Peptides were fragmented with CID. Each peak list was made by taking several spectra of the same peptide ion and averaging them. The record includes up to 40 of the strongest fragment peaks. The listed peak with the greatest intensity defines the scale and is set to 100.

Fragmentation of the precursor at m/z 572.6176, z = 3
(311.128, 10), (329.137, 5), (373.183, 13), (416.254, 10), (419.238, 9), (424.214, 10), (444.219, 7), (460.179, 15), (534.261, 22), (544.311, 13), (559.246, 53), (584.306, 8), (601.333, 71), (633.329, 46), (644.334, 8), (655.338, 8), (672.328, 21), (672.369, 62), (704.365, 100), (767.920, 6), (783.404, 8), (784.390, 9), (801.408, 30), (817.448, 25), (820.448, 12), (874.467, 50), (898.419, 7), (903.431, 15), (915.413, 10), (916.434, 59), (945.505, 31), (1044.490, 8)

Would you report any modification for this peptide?
Modified: yes (carbamidomethylation on C2).

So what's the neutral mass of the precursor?
1714.831 Da, from (m/z − 1.00728) × 3.

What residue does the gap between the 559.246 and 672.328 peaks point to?
Spacing 113.082 -> leucine or isoleucine (L/I), residue mass 113.084.

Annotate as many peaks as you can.
416.254 [y3], 544.311 [y4], 601.333 [y5], 672.369 [y6], 801.408 [y7], 916.434 [y8], 373.183 [b3], 444.219 [b4], 559.246 [b5], 672.328 [b6], 915.413 [b8], 584.306 [y5-NH3], 655.338 [y6-NH3], 783.404 [y7-H2O], 784.390 [y7-NH3], 644.334 [a6], 460.179 [int(C[+57.0215]IAD)]

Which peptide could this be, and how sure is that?
* VC[+57.0215]IADIQDEAGQQLR, probability 99%

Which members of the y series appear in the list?
y3, y4, y5, y6, y7 and y8.

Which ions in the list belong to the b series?
b3, b4, b5, b6 and b8.

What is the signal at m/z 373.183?
The ion b3 accounts for m/z 373.183: the first 3 residues (VCI), charge 1+.